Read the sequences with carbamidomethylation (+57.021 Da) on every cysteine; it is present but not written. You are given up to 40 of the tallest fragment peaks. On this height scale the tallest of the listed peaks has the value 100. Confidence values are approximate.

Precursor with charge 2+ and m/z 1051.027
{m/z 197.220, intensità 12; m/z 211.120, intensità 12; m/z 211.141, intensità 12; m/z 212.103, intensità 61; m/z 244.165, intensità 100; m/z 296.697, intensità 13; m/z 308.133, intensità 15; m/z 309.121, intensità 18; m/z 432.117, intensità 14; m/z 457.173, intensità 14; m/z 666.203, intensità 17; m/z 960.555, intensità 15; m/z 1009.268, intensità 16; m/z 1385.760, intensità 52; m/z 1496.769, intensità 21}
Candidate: NPNFDQPLFFFDVYLPK
Confidence: 0.60
Next best: other, probability 0.40
Measured neutral mass: 2100.039 Da
Identified fragments:
b_2: 212.103
y_2: 244.165
b_3-18: 308.133
b_3-17: 309.121
y_11: 1385.760
y_12-17: 1496.769

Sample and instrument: Biological source: Nematostella vectensis. Digestion enzyme: trypsin. Instrument for these spectra: Q Exactive. Fragment m/z values are singly charged equivalents where a charge could be assigned, and as recorded otherwise.